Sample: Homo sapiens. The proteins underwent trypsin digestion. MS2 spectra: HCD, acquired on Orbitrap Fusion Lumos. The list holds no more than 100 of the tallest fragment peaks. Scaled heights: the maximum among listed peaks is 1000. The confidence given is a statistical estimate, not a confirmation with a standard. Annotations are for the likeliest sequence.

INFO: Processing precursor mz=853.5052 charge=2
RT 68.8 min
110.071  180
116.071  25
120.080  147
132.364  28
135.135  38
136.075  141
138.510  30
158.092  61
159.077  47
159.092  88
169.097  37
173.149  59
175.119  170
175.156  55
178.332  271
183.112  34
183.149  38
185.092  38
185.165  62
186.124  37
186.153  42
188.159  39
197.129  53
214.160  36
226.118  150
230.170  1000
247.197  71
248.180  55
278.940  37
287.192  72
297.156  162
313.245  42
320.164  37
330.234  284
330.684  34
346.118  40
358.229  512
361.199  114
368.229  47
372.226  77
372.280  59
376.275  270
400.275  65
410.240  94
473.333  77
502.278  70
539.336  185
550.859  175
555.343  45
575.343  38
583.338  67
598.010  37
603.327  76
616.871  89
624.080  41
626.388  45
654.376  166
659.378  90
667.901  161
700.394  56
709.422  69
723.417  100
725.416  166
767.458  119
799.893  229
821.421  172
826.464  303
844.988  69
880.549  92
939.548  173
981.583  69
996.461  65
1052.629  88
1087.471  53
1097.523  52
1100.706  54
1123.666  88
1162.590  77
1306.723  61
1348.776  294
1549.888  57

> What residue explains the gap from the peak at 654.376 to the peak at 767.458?
The distance between the peaks is 113.082, which fits the residue mass of leucine or isoleucine (L/I), 113.084.

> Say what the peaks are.
y1 +K[+229.1629]	376.275
y2 +Y	539.336
y3 +W	725.416
y4 +T	826.464
y5 +I	939.548
y6 +I	1052.629
y7 +A	1123.666
y9 +PQ	1348.776
b1 +[+229.1629]-Q	358.229
b3 +PQ	583.338
b4 +A	654.376
b5 +I	767.458
b6 +I	880.549
b7 +T	981.583
a1	330.234
a3	555.343
prec-NH3 2+	844.988
int PQA	297.156
int PQAI	410.240
immonium Y	136.075
immonium W	159.092
cleaved tag	230.170

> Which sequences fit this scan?
[+229.1629]-QPQAIITWYK[+229.1629]
Posterior probability: 99%
Lower-ranked matches: none

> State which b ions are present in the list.
b1, b3, b4, b5, b6 and b7.

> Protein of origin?
Basement membrane-specific heparan sulfate proteoglycan core protein (HSPG2, P98160), residues 2656 to 2665.